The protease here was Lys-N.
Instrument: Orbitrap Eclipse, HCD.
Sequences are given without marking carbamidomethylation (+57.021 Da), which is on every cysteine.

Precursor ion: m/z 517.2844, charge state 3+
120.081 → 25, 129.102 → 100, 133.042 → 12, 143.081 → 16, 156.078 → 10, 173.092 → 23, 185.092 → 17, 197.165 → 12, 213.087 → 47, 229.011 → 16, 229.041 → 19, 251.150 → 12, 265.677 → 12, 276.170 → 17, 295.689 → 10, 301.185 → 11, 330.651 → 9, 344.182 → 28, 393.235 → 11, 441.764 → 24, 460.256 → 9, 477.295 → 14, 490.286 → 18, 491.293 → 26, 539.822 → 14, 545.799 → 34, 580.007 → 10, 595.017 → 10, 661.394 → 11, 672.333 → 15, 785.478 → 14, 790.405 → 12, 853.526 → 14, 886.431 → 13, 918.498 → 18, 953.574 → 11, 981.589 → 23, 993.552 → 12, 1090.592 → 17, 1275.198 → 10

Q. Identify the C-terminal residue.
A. Proline (P).

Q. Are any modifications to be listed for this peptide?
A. Nope.

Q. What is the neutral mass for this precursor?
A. 1548.831 Da, calculated as (m/z − 1.00728) × 3.

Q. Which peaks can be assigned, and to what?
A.
ion	m/z
y2	173.092
y5(2+)	276.170
y3	301.185
b4	460.256
y10(2+)	545.799
b6	672.333
b8	886.431
y9	993.552
y10	1090.592

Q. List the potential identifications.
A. KISMPDVDLHLKGP
Conf.: 99%
Runners-up: none close